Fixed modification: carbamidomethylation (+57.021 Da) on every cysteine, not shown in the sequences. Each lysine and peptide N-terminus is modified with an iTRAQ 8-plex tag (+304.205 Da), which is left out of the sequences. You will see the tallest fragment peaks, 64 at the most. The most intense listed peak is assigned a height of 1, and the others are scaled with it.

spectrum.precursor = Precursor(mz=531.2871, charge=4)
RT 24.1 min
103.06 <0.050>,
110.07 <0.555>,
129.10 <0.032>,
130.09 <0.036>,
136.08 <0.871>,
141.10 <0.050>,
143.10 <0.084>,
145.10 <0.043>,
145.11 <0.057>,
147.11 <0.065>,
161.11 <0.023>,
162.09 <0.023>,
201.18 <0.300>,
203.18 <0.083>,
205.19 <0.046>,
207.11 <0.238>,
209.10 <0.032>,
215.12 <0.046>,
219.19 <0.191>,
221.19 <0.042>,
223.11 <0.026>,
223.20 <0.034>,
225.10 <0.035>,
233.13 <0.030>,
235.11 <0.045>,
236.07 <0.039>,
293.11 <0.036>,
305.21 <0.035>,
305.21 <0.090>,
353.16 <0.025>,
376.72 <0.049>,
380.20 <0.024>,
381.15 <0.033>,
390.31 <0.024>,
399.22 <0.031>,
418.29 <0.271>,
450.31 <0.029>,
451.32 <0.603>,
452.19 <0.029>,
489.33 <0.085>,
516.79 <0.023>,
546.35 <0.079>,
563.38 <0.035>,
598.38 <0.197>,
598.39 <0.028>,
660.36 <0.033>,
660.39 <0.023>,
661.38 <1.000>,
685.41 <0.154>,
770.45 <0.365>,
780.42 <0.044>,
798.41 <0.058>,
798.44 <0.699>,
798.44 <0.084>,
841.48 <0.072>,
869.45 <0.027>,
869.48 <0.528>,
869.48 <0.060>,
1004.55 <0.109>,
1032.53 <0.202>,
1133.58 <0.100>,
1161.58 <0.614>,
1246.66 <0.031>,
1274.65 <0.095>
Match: LAGDHAYEIYSFK - 99%
Modifications: only the fixed ones
Calculated monoisotopic mass: 2121.1356 Da
Mass error: -7.7 ppm
Share of listed intensity explained: 61%
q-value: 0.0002
Order not shown by the fragments: none
Fragment ions:
110.07 → immonium H
136.08 → immonium Y
209.10 → int HA
235.11 → int AY
293.11 → int YE
305.21 → intact tag
418.29 → b1
451.32 → y1
489.33 → b2
546.35 → b3
598.39 → y2
661.38 → b4
685.41 → y3
770.45 → a5
780.42 → b5-H2O
798.44 → b5
841.48 → a6
869.48 → b6
1004.55 → a7
1032.53 → b7
1133.58 → a8
1161.58 → b8
1246.66 → a9
1274.65 → b9

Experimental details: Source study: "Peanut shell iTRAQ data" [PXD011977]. The sample analysed here came from Arachis hypogaea. Sample conditions: run type: fraction series; material: shell; extract: high-pH reversed-phase peptide fraction; itraq channels: mixed treatment conditions. The digest was prepared with trypsin. Acquired on TripleTOF 5600.